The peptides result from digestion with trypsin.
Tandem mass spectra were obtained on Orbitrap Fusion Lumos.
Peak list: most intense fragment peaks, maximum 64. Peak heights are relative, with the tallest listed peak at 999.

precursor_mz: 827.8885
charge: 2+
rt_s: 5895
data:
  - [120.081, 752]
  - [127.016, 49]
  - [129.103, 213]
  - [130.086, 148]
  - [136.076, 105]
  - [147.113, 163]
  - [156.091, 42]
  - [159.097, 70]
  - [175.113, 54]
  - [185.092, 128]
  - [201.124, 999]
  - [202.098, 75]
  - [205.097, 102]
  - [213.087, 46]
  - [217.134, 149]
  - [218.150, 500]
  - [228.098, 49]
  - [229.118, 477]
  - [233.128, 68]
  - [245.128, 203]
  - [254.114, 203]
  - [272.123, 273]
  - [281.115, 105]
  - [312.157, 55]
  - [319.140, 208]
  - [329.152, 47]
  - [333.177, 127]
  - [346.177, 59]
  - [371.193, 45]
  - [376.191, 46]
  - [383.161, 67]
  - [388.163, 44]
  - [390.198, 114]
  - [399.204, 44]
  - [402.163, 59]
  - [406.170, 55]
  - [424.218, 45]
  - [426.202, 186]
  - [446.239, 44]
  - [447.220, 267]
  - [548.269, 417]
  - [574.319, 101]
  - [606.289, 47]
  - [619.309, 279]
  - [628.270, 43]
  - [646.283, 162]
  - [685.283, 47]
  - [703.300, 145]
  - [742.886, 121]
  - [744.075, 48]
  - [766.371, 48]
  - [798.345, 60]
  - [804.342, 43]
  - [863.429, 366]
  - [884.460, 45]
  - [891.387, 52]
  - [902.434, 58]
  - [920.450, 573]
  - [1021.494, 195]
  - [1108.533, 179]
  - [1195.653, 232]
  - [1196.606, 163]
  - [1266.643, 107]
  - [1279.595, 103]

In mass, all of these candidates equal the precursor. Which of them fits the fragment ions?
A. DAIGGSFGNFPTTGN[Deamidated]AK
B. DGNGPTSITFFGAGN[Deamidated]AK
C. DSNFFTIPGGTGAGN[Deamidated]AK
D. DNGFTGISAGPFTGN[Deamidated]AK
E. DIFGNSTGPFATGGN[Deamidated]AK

(E)
Looking at matched b and y ions, we get 4 for A, 4 for B, 5 for C, 5 for D and 15 for E.

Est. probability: 99%
Peak assignments:
120.081	Imm-F
129.103	y1-18
130.086	y1-17
147.113	y1
201.124	a2
205.097	int FG
217.134	int PF-28
218.150	y2
229.118	b2
245.128	int PF
319.140	int FGN
333.177	y3
376.191	b3
390.198	y4
406.170	int FGNS
447.220	y5
548.269	y6
619.309	y7
766.371	y8
863.429	y9
902.434	y10-18
920.450	y10
1021.494	y11
1108.533	y12
1279.595	y14